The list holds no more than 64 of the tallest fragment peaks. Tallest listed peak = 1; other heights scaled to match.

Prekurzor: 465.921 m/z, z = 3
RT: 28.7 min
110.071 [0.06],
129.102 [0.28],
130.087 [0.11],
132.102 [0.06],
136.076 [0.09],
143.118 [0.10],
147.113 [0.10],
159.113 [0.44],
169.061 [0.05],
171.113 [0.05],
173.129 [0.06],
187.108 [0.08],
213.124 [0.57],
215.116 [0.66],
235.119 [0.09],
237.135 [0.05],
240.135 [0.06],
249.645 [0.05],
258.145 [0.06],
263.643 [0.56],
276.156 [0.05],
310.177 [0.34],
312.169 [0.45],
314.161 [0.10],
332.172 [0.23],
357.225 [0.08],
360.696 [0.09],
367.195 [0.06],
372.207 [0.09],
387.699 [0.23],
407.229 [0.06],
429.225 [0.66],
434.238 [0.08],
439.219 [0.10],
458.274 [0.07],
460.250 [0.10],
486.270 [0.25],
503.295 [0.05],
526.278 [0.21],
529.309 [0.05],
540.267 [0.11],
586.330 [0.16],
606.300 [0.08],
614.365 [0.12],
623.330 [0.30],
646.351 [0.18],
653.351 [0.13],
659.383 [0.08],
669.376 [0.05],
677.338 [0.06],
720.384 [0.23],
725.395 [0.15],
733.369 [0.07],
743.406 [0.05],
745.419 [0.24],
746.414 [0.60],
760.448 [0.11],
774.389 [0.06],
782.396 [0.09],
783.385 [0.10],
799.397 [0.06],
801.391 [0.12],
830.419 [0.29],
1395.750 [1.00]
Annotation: parent at 1395.75; y1-18 at 129.10; b4 at 486.27; b6-18 at 725.40; y5 at 653.35; b5 at 614.37; y1-17 at 130.09; y4 at 540.27; y1 at 147.11; parent-17^3 at 460.25; y3 at 439.22; y6 at 782.40; imm(Y) at 136.08; b6^2 at 372.21; b3 at 357.23; a4 at 458.27; y2-18 at 258.15; b6 at 743.41; y2 at 276.16
Best match: RTVEKELTYEK [0.90]
Elemental formula: C61H102N16O21
Organism: Homo sapiens
Observed mass: 1394.741 Da
Order taken from the database: R1-V3

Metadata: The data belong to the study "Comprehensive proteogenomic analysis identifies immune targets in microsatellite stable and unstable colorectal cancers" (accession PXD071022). The sample analysed here came from Homo sapiens. Experimental condition: material: primary tumor tissue (colon); clinical group: colorectal adenocarcinoma; extract: HLA class I peptides (W6/32 immunoprecipitation). A protease was not used on the sample before the peptides were measured. The data come from Orbitrap Ascend.